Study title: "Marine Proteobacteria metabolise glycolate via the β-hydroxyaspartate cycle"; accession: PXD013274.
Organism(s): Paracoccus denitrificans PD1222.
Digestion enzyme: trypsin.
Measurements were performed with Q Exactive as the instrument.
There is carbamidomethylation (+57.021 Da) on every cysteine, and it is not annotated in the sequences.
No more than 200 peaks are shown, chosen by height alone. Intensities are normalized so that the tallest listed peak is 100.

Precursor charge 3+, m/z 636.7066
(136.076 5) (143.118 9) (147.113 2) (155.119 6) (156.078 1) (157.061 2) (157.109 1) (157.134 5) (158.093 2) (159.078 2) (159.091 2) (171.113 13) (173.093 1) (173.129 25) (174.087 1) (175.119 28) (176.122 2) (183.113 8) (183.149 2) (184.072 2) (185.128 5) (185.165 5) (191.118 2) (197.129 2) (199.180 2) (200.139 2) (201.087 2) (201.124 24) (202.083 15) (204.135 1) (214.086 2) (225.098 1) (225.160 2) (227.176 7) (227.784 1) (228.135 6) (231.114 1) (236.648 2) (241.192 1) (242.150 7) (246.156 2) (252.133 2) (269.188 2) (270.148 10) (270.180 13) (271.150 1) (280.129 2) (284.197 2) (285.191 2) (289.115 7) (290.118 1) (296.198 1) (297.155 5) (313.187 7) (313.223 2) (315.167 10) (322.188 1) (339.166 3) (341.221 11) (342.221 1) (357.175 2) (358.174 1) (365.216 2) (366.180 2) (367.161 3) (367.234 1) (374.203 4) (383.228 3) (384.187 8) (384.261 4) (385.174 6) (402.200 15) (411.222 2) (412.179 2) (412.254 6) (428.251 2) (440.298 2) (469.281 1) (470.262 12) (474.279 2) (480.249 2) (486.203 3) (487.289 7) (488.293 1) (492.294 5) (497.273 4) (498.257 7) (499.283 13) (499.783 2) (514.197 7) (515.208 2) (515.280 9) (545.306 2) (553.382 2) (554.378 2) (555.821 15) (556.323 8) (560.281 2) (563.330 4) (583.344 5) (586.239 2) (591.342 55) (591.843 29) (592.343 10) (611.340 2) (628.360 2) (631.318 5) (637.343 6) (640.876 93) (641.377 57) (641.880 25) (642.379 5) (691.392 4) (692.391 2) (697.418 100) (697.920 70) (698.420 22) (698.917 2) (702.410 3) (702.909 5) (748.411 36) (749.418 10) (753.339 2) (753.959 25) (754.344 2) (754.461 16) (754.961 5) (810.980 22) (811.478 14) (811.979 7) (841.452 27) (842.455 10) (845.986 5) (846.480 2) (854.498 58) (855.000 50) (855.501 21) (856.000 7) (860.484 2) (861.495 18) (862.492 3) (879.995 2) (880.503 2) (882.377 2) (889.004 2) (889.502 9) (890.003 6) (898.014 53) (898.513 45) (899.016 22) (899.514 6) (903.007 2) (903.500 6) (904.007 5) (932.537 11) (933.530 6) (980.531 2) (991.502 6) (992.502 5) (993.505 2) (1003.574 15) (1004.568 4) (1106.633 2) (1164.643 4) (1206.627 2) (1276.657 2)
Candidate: LSSNLLVALRPLAGAGAER [99%]
Mods: none
Mass error: +1.4 ppm
Explained intensity: 80%
Species: Paracoccus denitrificans
Neutral mass: 1907.098 Da
Peak annotations:
  175.119 y1
  252.133 y5^2
  560.281 y6
  631.318 y7
  841.452 y9
  499.283 y10^2
  555.821 y11^2
  591.342 y12^2
  640.876 y13^2
  697.418 y14^2
  753.959 y15^2
  810.980 y16^2
  854.498 y17^2
  898.014 y18^2
  201.124 b2
  402.200 b4
  515.280 b5
  628.360 b6
  157.109 y1-18
  158.093 y1-17
  358.174 y3-17
  980.531 y10-17
  1164.643 y12-17
  845.986 y17-17^2
  889.004 y18-18^2
  889.502 y18-17^2
  183.113 b2-18
  270.148 b3-18
  384.187 b4-18
  385.174 b4-17
  497.273 b5-18
  498.257 b5-17
  611.340 b6-17
  173.129 a2
  374.203 a4
  487.289 a5
  143.118 int(VA-28)
  157.134 int(AL-28)
  171.113 int(VA)
  173.093 int(AE-28)
  174.087 int(SN-28)
  184.072 int(SN-18)
  185.128 int(AL)
  199.180 int(LL-28)
  200.139 int(NL-28)
  201.087 int(AE)
  202.083 int(SN)
  227.176 int(LL)
  228.135 int(NL)
  242.150 int(LAG)
  284.197 int(LVA)
  289.115 int(SSN)
  297.155 int(SNL-18)
  313.187 int(LAGA)
  315.167 int(SNL)
  341.221 int(NLL)
  428.251 int(SNLL)
  440.298 int(VALR)
  176.122 y1 isotope
  271.150 b3-18 isotope
  290.118 int(SSN) isotope
  342.221 int(NLL) isotope
  488.293 a5 isotope
  499.783 y10^2 isotope
  556.323 y11^2 isotope
  591.843 y12^2 isotope
  592.343 y12^2 2nd isotope
  641.377 y13^2 isotope
  641.880 y13^2 2nd isotope
  642.379 y13^2 3rd isotope
  697.920 y14^2 isotope
  698.420 y14^2 2nd isotope
  698.917 y14^2 3rd isotope
  754.461 y15^2 isotope
  754.961 y15^2 2nd isotope
  811.478 y16^2 isotope
  811.979 y16^2 2nd isotope
  842.455 y9 isotope
  846.480 y17-17^2 isotope
  855.000 y17^2 isotope
  855.501 y17^2 2nd isotope
  856.000 y17^2 3rd isotope
  890.003 y18-17^2 isotope
  898.513 y18^2 isotope
  899.016 y18^2 2nd isotope
  899.514 y18^2 3rd isotope